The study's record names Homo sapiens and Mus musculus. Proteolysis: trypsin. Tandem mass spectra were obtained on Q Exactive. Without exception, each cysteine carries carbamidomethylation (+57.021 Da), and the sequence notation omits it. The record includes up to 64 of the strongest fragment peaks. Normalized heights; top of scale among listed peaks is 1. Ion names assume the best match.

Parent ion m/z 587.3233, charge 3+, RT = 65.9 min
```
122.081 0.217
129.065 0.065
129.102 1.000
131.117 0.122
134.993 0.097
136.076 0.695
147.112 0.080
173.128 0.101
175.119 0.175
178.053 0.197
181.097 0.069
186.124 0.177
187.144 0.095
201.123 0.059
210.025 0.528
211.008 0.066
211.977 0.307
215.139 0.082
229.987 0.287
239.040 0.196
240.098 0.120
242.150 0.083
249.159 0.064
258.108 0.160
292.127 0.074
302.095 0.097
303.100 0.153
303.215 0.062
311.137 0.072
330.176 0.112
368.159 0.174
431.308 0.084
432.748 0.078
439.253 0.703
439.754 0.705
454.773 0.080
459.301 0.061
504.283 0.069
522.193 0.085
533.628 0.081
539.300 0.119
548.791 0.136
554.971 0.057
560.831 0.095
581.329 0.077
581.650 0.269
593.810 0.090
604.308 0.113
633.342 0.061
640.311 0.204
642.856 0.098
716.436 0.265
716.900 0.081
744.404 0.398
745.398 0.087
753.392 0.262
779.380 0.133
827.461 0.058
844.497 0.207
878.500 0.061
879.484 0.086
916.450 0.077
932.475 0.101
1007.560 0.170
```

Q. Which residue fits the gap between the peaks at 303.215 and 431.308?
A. The observed gap, 128.093, agrees with the residue mass of lysine (K), 128.095.

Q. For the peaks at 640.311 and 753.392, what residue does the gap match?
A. The gap is 113.081, which matches leucine or isoleucine (L/I), residue mass 113.084.

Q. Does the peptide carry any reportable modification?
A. No reportable modification.

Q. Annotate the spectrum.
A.
| m/z | ion |
|---|---|
| 147.112 | y1 |
| 303.215 | y2 |
| 431.308 | y3 |
| 716.436 | y6 |
| 844.497 | y7 |
| 1007.560 | y8 |
| 504.283 | y8(2+) |
| 560.831 | y9(2+) |
| 744.404 | y12(2+) |
| 539.300 | y13(3+) |
| 330.176 | b4 |
| 640.311 | b6 |
| 753.392 | b7 |
| 916.450 | b8 |
| 129.102 | y1-H2O |
| 581.650 | parent-NH3(3+) |
| 368.159 | int. GFY |
| 136.076 | immonium Y |

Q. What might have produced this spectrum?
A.
* SGKGFYIYQEGVKRK, 99%